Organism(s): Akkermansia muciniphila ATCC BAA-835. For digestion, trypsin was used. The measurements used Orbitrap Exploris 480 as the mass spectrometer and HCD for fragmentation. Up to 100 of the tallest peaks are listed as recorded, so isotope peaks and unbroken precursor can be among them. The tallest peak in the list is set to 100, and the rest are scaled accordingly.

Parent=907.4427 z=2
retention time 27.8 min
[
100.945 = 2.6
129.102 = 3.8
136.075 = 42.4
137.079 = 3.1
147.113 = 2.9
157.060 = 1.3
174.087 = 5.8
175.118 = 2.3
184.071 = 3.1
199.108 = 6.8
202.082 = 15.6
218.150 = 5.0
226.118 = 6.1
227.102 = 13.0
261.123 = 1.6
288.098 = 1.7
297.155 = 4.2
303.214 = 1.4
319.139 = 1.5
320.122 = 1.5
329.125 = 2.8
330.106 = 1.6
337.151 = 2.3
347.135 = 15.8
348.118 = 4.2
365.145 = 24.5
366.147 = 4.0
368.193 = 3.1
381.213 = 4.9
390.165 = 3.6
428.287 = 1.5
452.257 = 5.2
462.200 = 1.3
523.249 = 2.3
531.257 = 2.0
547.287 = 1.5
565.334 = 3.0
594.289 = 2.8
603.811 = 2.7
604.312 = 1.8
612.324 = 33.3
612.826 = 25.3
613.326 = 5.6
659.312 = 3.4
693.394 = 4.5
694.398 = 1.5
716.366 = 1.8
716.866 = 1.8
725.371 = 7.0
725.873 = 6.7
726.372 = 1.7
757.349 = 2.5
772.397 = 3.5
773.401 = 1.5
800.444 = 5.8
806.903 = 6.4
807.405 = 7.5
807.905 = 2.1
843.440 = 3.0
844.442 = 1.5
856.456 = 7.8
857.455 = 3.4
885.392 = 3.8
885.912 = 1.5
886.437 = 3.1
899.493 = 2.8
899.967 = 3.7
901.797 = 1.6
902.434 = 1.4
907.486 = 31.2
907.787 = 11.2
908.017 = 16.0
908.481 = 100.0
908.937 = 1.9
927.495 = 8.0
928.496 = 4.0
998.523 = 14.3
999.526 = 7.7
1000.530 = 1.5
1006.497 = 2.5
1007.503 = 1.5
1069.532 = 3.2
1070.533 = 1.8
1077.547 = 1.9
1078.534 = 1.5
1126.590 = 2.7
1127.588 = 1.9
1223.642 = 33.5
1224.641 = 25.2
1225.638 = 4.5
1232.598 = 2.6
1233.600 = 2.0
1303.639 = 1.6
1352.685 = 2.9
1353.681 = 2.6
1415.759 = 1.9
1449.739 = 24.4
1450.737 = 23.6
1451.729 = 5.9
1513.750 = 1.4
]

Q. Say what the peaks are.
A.
147.113: y(1) +K
218.150: y(2) +A
381.213: y(3) +Y
565.334: y(5) +IA
693.394: y(6) +Q
856.456: y(7) +Y
927.495: y(8) +A
998.523: y(9) +A
1126.590: y(10) +Q
1223.642: y(11) +P
612.324: y(11)++
1352.685: y(12) +E
1449.739: y(13) +P
725.371: y(13)++
806.903: y(14)++ +Y
202.082: b(2) +NS
365.145: b(3) +Y
462.200: b(4) +P
129.102: y(1)-H2O
603.811: y(11)-NH3++
716.366: y(13)-H2O++
184.071: b(2)-H2O
347.135: b(3)-H2O
348.118: b(3)-NH3
174.087: a(2)
337.151: a(3)
199.108: internal PE-CO
226.118: internal PQ
227.102: internal PE
261.123: internal YP
297.155: internal PQA
368.193: internal PQAA
390.165: internal YPE
523.249: internal PEPQA
531.257: internal PQAAY
594.289: internal PEPQAA
659.312: internal PQAAYQ
136.075: imm(Y)
137.079: imm(Y) M+1
366.147: b(3) M+1
604.312: y(11)-NH3++ M+1
612.826: y(11)++ M+1
613.326: y(11)++ M+2
694.398: y(6) M+1
716.866: y(13)-H2O++ M+1
725.873: y(13)++ M+1
726.372: y(13)++ M+2
807.405: y(14)++ M+1
807.905: y(14)++ M+2
857.455: y(7) M+1
928.496: y(8) M+1
999.526: y(9) M+1
1000.530: y(9) M+2
1127.588: y(10) M+1
1224.641: y(11) M+1
1225.638: y(11) M+2
1353.681: y(12) M+1
1450.737: y(13) M+1
1451.729: y(13) M+2

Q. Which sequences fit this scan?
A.
* NSYPEPQAAYQIAYAK, probability 99%

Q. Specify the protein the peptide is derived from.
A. Uncharacterized protein (Amuc_2112, B2UPP3), residues 816 to 831.

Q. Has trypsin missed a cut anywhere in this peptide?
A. Missed sites: 0.